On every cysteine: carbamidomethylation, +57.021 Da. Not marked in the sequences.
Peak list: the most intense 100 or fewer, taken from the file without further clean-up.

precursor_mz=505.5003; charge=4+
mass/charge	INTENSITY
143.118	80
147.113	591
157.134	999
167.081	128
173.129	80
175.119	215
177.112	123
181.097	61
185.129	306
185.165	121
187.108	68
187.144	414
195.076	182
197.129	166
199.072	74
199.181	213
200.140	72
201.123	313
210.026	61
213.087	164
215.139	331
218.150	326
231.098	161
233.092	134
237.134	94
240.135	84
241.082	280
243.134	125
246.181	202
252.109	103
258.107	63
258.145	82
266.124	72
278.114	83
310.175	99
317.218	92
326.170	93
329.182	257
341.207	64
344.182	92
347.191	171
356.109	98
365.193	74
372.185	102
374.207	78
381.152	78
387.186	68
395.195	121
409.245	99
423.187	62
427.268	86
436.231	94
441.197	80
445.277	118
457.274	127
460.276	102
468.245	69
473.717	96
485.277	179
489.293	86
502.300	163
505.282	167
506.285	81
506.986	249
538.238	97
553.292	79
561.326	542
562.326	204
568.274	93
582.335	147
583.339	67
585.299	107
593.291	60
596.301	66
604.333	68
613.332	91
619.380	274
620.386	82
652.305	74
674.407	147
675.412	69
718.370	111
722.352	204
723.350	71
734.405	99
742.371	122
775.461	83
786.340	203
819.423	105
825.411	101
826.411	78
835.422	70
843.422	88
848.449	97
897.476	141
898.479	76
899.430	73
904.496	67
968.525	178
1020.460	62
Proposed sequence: ALEEDIENHATDVHQAVK (99%)
Modifications: none
Formula: C85H135N25O32
Theoretical neutral mass: 2017.9705 Da
Error: +0.8 ppm
Explained intensity: 24%
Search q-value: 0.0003
Observed mass: 2017.972 Da
Identified fragments: 157.134 (a2); 147.113 (y1); 185.129 (b2); 246.181 (y2); 968.525 (y9); 582.335 (y5); 897.476 (y8); 445.277 (y4); 436.231 (int VHQA); 317.218 (y3); 427.268 (y4-H2O); 553.292 (y10++); 381.152 (int ENH); 898.479 (y8 M+1); 365.193 (int VHQ); 387.186 (int ATDV); 583.339 (y5 M+1); 341.207 (y6++)

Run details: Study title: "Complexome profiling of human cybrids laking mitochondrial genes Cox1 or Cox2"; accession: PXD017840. Biological source: Homo sapiens. Conditions of this sample: run type: fraction series; strain: 143B osteosarcoma-derived cybrid; genotype: lacking mitochondrial MT-CO2 (Cox2); extract: blue-native gel slice, in-gel tryptic digest; fraction: 36. The enzyme used for digestion was trypsin. Fragment spectra were generated by HCD and measured on Q Exactive.